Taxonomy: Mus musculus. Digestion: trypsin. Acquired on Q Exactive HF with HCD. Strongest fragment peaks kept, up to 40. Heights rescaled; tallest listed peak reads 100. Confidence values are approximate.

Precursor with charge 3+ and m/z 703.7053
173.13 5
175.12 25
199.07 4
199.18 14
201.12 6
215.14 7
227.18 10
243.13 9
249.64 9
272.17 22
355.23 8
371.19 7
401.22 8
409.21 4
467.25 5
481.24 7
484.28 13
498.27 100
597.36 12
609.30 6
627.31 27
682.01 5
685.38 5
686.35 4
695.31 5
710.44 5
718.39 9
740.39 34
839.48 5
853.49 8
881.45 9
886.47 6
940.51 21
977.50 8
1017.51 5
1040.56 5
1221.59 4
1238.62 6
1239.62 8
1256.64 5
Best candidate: LLQEILENSESLLEPPER
Assignment confidence: confident
Modified residues: none; Error: -2.9 ppm; Matched intensity: 78%; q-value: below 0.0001; From protein: Junctophilin-2 (Jph2, Q9ET78); Residues: 432-449; Organism: Mus musculus; Measured neutral mass: 2108.094 Da; Order not fixed by the main ion series: N8-S9, P16-E17
What each peak is:
498.27: y4
740.39: y6
627.31: y5
175.12: y1
940.51: y8
199.18: a2
484.28: b4
597.36: b5
227.18: b2
243.13: int(EI)
249.64: y4(2+)
401.22: y3
355.23: b3
1239.62: b11-18 13C
215.14: int(EI-28)
481.24: y4-17
371.19: int(LQE)
1238.62: b11-18
201.12: int(SL)
609.30: y5-18
710.44: b6
1040.56: b9
839.48: b7
173.13: int(SL-28)
1256.64: b11
467.25: b4-17